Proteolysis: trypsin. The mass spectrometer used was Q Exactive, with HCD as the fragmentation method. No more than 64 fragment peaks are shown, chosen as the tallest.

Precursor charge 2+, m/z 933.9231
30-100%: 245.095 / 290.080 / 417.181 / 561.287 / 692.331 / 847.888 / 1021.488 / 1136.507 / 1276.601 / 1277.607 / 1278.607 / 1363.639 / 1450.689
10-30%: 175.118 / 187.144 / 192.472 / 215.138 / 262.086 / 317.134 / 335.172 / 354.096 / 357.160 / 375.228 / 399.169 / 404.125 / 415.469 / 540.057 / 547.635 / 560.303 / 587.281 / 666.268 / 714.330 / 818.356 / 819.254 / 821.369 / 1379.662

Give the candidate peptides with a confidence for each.
ITC[Carbamidomethyl]ENLDSLEMGEEVK - very strong, 99%

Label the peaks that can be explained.
ion	m/z
a2	187.144
b2	215.138
b3-H2O	357.160
y3	375.228
C[Carbamidomethyl]EN internal	404.125
y5	561.287
y6	692.331
y14-NH3^2	818.356
y7	821.369
y9	1021.488
y10	1136.507
y12	1363.639

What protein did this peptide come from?
Uncharacterized lipoprotein aq_1262 (aq_1262, O67301), residues 408 to 423.